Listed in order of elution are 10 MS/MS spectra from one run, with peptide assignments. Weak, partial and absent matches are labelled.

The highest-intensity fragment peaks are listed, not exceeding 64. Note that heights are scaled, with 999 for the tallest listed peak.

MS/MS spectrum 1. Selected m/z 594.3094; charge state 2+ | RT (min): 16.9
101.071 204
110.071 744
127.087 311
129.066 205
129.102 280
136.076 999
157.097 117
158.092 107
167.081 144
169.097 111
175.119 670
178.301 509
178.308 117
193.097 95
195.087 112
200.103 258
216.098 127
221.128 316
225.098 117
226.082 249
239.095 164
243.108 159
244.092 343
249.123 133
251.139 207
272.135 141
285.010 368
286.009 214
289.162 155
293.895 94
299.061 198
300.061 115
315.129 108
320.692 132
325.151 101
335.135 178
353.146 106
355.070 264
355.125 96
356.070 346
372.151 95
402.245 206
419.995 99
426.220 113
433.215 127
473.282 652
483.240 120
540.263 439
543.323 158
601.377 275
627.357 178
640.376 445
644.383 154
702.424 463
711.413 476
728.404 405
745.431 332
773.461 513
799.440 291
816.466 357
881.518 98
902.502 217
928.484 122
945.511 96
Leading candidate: GANEATK(carb)ALNR
Est. probability: 90%
Theoretical neutral mass: 1186.6054 Da
Neutral mass: 1186.604 Da
Order taken from the database: G1-A2
Ions assigned: y1 = 175.119 | y4 = 473.282 | y6-NH3 = 728.404 | y7 = 816.466 | y6 = 745.431 | y7-NH3 = 799.440 | b3-NH3 = 226.082 | y3 = 402.245 | b2 = 129.066 | a2 = 101.071 | y5-NH3 = 627.357 | b3 = 243.108 | y2 = 289.162 | y5 = 644.383 | y2-NH3 = 272.135 | y8-NH3 = 928.484 | b3-H2O = 225.098 | int(ANE) = 315.129 | y1-NH3 = 158.092 | y8 = 945.511 | b4-NH3 = 355.125 | b4 = 372.151

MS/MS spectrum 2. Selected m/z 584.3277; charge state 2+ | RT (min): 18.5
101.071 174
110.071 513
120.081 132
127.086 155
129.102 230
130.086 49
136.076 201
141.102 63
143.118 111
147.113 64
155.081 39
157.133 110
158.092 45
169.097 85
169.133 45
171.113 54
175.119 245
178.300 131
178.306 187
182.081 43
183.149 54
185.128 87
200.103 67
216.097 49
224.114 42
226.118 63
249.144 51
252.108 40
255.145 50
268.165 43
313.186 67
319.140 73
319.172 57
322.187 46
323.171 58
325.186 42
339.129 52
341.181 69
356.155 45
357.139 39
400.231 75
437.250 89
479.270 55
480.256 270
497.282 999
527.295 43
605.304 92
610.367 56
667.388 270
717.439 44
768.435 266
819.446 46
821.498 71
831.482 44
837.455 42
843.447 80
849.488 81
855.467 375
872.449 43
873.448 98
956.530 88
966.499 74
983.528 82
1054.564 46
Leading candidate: LAQSTGIPPQR
Est. probability: 99%
Theoretical neutral mass: 1166.6408 Da
Neutral mass: 1166.641 Da
Order taken from the database: S4-T5, P9-Q10
Ions assigned: y4 = 497.282 | y8 = 855.467 | y4-NH3 = 480.256 | y6 = 667.388 | y1 = 175.119 | imm. Q = 101.071 | int(GI-CO) = 143.118 | a2 = 157.133 | b2 = 185.128 | y9 = 983.528 | y3 = 400.231 | y9-NH3 = 966.499 | int(AQ) = 200.103 | b3 = 313.186 | int(PQ) = 226.118 | int(PPQ) = 323.171 | y5 = 610.367 | y4-H2O = 479.270 | int(GI) = 171.113 | int(QS) = 216.097 | y10 = 1054.564 | y1-NH3 = 158.092 | int(GIP) = 268.165 | y8-H2O = 837.455

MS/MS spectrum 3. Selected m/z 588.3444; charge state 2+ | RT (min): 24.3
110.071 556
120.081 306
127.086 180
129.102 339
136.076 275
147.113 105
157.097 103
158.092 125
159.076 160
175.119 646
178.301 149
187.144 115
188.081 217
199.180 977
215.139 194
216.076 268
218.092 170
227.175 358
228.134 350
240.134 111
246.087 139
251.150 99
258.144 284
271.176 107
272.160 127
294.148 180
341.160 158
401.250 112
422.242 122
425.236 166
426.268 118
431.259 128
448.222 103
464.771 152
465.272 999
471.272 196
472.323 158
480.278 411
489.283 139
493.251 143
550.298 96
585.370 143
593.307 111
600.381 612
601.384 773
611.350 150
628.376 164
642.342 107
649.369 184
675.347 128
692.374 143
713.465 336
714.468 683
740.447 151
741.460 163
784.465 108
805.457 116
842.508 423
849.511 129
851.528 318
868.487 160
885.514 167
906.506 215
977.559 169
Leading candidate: unidentified
Neutral mass: 1174.674 Da

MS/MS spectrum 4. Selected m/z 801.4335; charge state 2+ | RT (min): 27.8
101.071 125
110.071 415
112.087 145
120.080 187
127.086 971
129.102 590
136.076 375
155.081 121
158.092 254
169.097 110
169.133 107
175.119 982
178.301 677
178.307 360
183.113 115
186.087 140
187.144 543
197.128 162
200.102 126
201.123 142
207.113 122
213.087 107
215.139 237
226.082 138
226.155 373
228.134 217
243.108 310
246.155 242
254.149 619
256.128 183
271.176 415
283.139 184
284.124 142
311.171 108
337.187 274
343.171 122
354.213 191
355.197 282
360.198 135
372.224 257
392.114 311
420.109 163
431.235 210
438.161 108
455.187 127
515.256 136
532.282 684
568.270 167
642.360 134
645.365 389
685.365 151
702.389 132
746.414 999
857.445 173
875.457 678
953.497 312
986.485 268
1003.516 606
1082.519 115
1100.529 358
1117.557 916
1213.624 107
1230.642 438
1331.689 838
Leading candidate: VK(carb)TLNQETITANAR
Est. probability: 70%
Runners-up: (carb)-VKTLNQETITANAR [20%]
Neutral mass: 1600.852 Da
Ions assigned (best match): y7 = 746.414 | y1 = 175.119 | y10 = 1117.557 | y12 = 1331.689 | y5 = 532.282 | y8 = 875.457 | b2-NH3 = 254.149 | y9 = 1003.516 | int(TL-CO) = 187.144 | y11 = 1230.642 | b2 = 271.176 | y6 = 645.365 | y10-NH3 = 1100.529 | int(NQ) = 243.108 | b3-NH3 = 355.197 | y9-NH3 = 986.485 | b3 = 372.224 | y1-NH3 = 158.092 | y2 = 246.155 | int(TL) = 215.139 | int(LN) = 228.134 | y4 = 431.235 | b3-H2O = 354.213 | y8-H2O = 857.445 | int(TL-H2O) = 197.128 | imm. R-NH3 = 112.087 | int(AN) = 186.087 | y5-NH3 = 515.256 | y3 = 360.198 | imm. Q = 101.071 | y3-NH3 = 343.171 | y11-NH3 = 1213.624

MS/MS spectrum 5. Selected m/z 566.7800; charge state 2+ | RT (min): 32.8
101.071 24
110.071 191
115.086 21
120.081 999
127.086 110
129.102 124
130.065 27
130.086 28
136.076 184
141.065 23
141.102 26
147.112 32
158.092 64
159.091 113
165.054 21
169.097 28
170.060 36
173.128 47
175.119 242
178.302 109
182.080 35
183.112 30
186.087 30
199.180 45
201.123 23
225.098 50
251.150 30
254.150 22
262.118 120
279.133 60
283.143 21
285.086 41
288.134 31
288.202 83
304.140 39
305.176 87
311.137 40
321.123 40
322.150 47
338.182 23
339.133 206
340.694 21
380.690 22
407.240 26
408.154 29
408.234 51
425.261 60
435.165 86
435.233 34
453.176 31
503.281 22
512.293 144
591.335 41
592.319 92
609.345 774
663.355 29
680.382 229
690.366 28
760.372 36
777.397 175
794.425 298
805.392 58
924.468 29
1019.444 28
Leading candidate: (fo)-YFNAPSHIR
Est. probability: 90%
Theoretical neutral mass: 1131.5461 Da
Neutral mass: 1131.545 Da
Order taken from the database: Y1-F2
Ions assigned: imm. F = 120.081 | y5 = 609.345 | y7 = 794.425 | y1 = 175.119 | y6 = 680.382 | b2 = 339.133 | imm. H = 110.071 | imm. Y = 136.076 | y7-NH3 = 777.397 | y4 = 512.293 | int(FN) = 262.118 | y5-NH3 = 592.319 | y5++ = 305.176 | b3-H2O = 435.165 | y2 = 288.202 | y1-NH3 = 158.092 | y3 = 425.261 | y3-NH3 = 408.234 | int(SH) = 225.098 | int(PSH) = 322.150 | y5-H2O = 591.335 | b2-H2O = 321.123 | a2 = 311.137 | int(PSH-H2O) = 304.140 | int(PSHI) = 435.233 | b3 = 453.176 | int(HI) = 251.150 | int(NA) = 186.087 | y6-NH3 = 663.355 | y8-NH3 = 924.468 | int(AP) = 169.097 | int(AP-CO) = 141.102 | int(SHI) = 338.182 | y6++ = 340.694

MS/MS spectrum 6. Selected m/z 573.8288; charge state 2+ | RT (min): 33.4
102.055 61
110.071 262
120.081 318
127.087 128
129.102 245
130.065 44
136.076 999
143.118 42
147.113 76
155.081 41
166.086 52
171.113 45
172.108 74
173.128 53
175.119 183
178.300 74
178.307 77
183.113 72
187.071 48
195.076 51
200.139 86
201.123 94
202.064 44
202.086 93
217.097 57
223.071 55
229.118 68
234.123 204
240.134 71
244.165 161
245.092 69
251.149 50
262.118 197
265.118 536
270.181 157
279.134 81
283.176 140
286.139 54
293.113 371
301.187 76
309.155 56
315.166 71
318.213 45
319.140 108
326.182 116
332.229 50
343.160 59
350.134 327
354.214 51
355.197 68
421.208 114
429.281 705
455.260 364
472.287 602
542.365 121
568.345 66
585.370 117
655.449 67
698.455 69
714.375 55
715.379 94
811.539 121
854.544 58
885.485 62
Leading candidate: YEGVILPGK(carb)K
Est. probability: 90%
Theoretical neutral mass: 1145.6445 Da
Neutral mass: 1145.643 Da
Order taken from the database: Y1-E2, P7-G8
Ions assigned: imm. Y = 136.076 | y4 = 472.287 | a2 = 265.118 | b2 = 293.113 | y4-NH3 = 455.260 | b3 = 350.134 | y1-H2O = 129.102 | int(GVI) = 270.181 | int(PG-CO) = 127.087 | y5 = 585.370 | int(PGK(carb)) = 326.182 | y1 = 147.113 | y2-NH3 = 301.187 | y6 = 698.455 | y5-NH3 = 568.345 | imm. E = 102.055 | y8 = 854.544 | int(EGV) = 286.139 | int(EG) = 187.071 | y2 = 318.213 | int(PG) = 155.081

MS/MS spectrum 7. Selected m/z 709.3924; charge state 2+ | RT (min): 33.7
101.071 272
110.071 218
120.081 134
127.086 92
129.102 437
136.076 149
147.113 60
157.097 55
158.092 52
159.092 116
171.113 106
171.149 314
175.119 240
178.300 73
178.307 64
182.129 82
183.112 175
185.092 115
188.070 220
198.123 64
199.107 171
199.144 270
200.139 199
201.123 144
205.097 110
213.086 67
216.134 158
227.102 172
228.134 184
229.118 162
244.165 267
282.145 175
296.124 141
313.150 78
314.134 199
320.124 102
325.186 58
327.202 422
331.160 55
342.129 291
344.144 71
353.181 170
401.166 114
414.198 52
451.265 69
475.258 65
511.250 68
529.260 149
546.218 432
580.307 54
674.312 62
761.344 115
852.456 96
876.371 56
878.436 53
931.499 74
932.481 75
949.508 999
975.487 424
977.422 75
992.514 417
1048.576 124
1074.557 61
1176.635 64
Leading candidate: (carb)-VVQVPSGKEYIR
Est. probability: 40%
Runners-up: anything else [60%]
Neutral mass: 1416.770 Da
Ions assigned: y8 = 949.508 | int(VQV) = 327.202 | imm. Q = 101.071 | y1 = 175.119 | b3-NH3 = 353.181 | imm. Y = 136.076 | y9 = 1048.576 | y7 = 852.456 | y8-NH3 = 932.481 | y8-H2O = 931.499 | y3 = 451.265 | y8++ = 475.258 | y10 = 1176.635 | int(QVP) = 325.186 | y4 = 580.307 | y1-NH3 = 158.092

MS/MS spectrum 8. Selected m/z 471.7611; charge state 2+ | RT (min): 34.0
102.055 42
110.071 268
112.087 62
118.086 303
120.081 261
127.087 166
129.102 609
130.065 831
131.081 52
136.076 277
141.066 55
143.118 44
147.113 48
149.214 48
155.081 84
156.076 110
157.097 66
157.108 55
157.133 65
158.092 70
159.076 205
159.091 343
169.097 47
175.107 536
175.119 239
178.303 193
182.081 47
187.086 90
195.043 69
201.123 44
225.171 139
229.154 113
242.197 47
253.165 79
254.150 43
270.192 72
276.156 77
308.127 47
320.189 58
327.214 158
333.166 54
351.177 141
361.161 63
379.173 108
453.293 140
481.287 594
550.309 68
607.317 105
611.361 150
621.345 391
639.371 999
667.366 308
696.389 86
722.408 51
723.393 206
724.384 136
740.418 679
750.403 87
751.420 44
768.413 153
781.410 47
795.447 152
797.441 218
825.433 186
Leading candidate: RLGPGWTGV
Est. probability: 99%
Theoretical neutral mass: 941.5083 Da
Neutral mass: 941.508 Da
Order taken from the database: R1-L2, P4-G5
Ions assigned: a6 = 639.371 | a7 = 740.418 | b5 = 481.287 | y2 = 175.107 | imm. W = 159.091 | b6 = 667.366 | y1 = 118.086 | a8 = 797.441 | b8 = 825.433 | b3 = 327.214 | b7 = 768.413 | a5 = 453.293 | b7-H2O = 750.403 | b2-NH3 = 253.165 | y3 = 276.156 | b2 = 270.192 | y2-H2O = 157.097 | imm. R-NH3 = 112.087 | a2 = 242.197

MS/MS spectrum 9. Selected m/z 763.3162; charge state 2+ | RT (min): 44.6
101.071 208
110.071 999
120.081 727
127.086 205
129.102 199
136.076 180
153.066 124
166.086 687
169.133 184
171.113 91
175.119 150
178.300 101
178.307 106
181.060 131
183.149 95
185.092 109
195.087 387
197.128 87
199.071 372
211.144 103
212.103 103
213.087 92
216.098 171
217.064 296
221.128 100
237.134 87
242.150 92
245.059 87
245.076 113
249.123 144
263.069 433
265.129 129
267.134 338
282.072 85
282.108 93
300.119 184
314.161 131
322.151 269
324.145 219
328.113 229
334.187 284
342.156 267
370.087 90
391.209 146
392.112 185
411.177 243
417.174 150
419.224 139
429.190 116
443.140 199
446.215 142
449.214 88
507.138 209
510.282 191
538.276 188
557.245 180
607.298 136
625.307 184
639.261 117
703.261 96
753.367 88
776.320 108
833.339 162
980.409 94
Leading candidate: M(ox)DEDPVHGFSQTF
Est. probability: 99%
Theoretical neutral mass: 1524.6191 Da
Neutral mass: 1524.618 Da
Order taken from the database: M1-D2, P5-V6, H7-Q11
Ions assigned: imm. H = 110.071 | imm. F = 120.081 | y1 = 166.086 | b2 = 263.069 | b2-CH4SO = 199.071 | y2 = 267.134 | int(PVH) = 334.187 | int(HGF) = 342.156 | b3-CH4SO = 328.113 | b4 = 507.138 | imm. Q = 101.071 | b4-CH4SO = 443.140 | int(PVHGF) = 538.276 | b3 = 392.112 | int(PVHGFS) = 625.307 | b8-CH4SO = 833.339 | int(PVHG) = 391.209 | y2-H2O = 249.123 | b6-CH4SO = 639.261 | int(HGFS) = 429.190 | b7-CH4SO = 776.320 | b6 = 703.261 | b9-CH4SO = 980.409 | int(DPVH) = 449.214 | b2-H2O = 245.059

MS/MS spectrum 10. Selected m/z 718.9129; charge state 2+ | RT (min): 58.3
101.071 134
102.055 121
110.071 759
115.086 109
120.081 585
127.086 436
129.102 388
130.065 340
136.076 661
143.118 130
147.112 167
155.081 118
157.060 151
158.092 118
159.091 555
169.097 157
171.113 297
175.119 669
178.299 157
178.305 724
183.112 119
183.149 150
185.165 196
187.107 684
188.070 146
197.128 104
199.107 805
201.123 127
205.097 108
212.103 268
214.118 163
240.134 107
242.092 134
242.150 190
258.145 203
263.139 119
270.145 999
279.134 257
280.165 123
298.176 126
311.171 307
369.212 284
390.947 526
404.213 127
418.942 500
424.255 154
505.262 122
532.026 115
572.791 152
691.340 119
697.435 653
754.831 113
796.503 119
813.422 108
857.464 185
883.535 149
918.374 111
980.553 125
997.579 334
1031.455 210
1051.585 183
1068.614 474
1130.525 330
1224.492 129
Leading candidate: (fo)-AVAVANSVPNVLVR
Est. probability: 85%
Runners-up: anything else [15%]
Theoretical neutral mass: 1435.8147 Da
Neutral mass: 1435.811 Da
Order taken from the database: A1-V2, P9-V13
Ions assigned: b3 = 270.145 | b2 = 199.107 | y1 = 175.119 | y6 = 697.435 | y10 = 1068.614 | y9 = 997.579 | int(VPN) = 311.171 | a2 = 171.113 | b4 = 369.212 | a3 = 242.150 | y10-NH3 = 1051.585 | int(PNVL) = 424.255 | y8 = 883.535 | y9-NH3 = 980.553 | y7 = 796.503 | y1-NH3 = 158.092

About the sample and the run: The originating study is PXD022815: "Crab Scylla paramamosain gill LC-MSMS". In terms of species, the sample is from Scylla paramamosain. Protease used: trypsin. MS instrument: Orbitrap Fusion Lumos | fragmentation: HCD.